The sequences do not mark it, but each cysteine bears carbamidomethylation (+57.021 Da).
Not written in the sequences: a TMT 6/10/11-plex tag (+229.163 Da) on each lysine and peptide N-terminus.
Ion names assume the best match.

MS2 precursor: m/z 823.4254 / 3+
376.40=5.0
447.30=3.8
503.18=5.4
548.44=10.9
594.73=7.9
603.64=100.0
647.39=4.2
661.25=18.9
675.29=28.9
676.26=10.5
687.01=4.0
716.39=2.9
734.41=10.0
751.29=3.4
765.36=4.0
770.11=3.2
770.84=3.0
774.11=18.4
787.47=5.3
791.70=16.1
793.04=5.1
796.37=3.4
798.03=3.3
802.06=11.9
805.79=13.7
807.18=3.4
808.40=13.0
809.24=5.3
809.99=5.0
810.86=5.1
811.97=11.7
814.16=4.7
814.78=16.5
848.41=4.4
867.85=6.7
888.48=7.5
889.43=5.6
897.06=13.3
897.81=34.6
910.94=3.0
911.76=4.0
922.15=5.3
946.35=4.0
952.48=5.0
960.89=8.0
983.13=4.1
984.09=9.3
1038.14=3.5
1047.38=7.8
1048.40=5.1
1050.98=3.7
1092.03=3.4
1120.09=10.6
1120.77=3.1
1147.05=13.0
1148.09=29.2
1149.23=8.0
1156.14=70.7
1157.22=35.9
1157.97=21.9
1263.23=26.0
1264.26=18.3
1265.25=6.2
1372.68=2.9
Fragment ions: y(7)²⁺ (603.64) | y(12)²⁺ (897.81) | b(5) (675.29) | b(10) (1263.23) | y(8)²⁺ (661.25) | y(10)²⁺ (774.11) | b(10) isotope (1264.26) | y(11)-H2O²⁺ (808.40) | b(11)-H2O²⁺ (802.06) | y(3) (548.44) | b(5) isotope (676.26) | y(5) (734.41) | b(14)²⁺ (960.89) | b(12)²⁺ (867.85) | b(3) (503.18) | b(11)²⁺ (810.86) | y(1) (376.40) | y(6) (848.41) | y(4) (647.39) | y(2) (447.30)
Peptide: GSEGDCSPEDKNSVTAK (almost certain, 99%)
Formula: C93[13C]12H173N24[15N]3O38S
Species: Homo sapiens
Precursor neutral mass: 2467.254 Da

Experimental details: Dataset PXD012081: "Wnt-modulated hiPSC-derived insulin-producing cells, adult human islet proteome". organism=Homo sapiens. Sample conditions: run type: fraction series; material: hiPSC-derived pancreatic endocrine cells and adult pancreatic islets (mixed in TMT pool); extract: basic pH reversed-phase peptide fraction. Peptides were produced with trypsin as the protease. MS instrument: Orbitrap Fusion | fragmentation: CID. The fragment scans are low resolution (about ±0.5 m/z).